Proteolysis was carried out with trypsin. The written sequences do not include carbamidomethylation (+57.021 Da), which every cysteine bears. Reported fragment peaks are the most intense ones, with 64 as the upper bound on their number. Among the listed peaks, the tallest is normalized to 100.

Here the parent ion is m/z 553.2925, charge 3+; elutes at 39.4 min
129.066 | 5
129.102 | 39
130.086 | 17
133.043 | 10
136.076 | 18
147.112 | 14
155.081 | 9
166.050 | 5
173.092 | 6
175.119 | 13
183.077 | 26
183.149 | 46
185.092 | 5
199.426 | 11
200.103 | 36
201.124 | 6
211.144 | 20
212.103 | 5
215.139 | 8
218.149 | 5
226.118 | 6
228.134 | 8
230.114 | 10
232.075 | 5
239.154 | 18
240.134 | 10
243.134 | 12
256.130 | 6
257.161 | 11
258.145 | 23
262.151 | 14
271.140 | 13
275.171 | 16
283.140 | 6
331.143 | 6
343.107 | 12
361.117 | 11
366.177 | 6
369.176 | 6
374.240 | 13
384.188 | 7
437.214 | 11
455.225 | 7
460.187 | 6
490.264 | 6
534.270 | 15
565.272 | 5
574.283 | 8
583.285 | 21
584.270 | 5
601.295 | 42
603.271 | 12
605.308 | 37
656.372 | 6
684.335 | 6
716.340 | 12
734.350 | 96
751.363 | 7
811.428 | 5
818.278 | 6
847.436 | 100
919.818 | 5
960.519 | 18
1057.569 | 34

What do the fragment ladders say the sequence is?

In neutral form, the 3+ precursor at m/z 553.2925 has a mass of 1656.856 Da.

The y ladder begins at 19.018 (water plus a proton) and is read from the C-terminus:
y1 147.112: +128.094 = K
y2 275.171: +128.059 = Q
y3 374.240: +99.069 = V
y4 534.270: +160.030 = C(+57.02)
y5 605.308: +71.038 = A
y6 734.350: +129.042 = E
y7 847.436: +113.086 = L/I
y8 960.519: +113.083 = L/I
y9 1057.569: +97.050 = P
The whole peptide (MH+) lies 600.29 above the last y ion, matching a stretch of undetermined residues

From the N-terminus, the b series, with one proton (1.007) as its origin:
b2 200.103: +199.096 = possibly A + Q (order not shown)
b3 271.140: +71.037 = A
b 601.295: +330.155 = a stretch of undetermined residues
b 811.428: +210.133 = possibly L/I + P (order not shown)

What the steps support is <199.096>A<330.155>PLLEACVQK; they leave the rest open. Leu and Ile weigh the same, so both are written L.

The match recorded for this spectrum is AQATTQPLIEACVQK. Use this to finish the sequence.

199.096: AQ, 199.096 by calculation
330.155: TTQ, 330.154 by calculation
Whole peptide: calculated 1656.851 Da, measured 1656.856.

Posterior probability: 99%
Peak annotations: 129.102: y1-H2O, 130.086: y1-NH3, 133.043: immonium C(cam), 147.112: y1, 155.081: internal AT-H2O, 173.092: internal AT, 183.077: b2-NH3, 183.149: internal PL-CO, 200.103: b2, 211.144: internal PL, 212.103: internal TQ-H2O, 215.139: internal IE-CO, 226.118: internal QP, 228.134: internal VQ, 230.114: internal TQ, 232.075: internal AC, 243.134: internal IE, 257.161: y2-H2O, 258.145: y2-NH3, 271.140: b3, 275.171: y2, 331.143: internal ACV, 343.107: internal EAC-H2O, 361.117: internal EAC, 374.240: y3, 455.225: b5-H2O, 460.187: internal EACV, 534.270: y4, 583.285: b6-H2O, 584.270: b6-NH3, 601.295: b6, 605.308: y5, 684.335: internal PLIEAC, 716.340: y6-H2O, 734.350: y6, 811.428: b8, 847.436: y7, 960.519: y8, 1057.569: y9